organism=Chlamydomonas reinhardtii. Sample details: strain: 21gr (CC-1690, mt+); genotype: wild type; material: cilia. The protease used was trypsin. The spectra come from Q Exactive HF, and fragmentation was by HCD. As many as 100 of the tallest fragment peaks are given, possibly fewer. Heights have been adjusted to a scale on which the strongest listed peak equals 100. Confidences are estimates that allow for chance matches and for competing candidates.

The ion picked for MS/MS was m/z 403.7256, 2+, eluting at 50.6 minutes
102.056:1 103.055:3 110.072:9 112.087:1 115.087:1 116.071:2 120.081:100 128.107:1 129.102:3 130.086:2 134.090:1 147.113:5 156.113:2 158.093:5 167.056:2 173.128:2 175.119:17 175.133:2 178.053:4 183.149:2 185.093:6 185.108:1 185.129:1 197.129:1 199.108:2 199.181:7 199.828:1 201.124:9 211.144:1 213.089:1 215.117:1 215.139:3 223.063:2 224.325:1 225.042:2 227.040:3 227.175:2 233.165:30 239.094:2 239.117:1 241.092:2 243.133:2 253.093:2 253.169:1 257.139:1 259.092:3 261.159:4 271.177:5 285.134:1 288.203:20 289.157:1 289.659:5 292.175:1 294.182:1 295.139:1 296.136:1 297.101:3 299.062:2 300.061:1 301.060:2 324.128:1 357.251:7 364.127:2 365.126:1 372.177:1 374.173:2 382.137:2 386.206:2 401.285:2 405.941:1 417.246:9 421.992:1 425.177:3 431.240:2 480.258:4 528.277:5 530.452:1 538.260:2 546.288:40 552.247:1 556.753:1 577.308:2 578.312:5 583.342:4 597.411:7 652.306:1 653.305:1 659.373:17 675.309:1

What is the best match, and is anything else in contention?
FLEGVKN
Confidence in the match: 0.85
Lower-ranked matches: none found

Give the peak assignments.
{"120.08": "immonium F", "546.29": "b_5", "233.17": "a_2", "659.37": "y_6", "417.25": "y_4", "528.28": "b_5-H2O", "261.16": "b_2", "215.14": "internal-LE-CO", "243.13": "internal-LE", "102.06": "immonium E"}

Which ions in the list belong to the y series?
y4 and y6.

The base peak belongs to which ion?
Peak at m/z 120.081, assigned immonium F: the immonium ion of phenylalanine.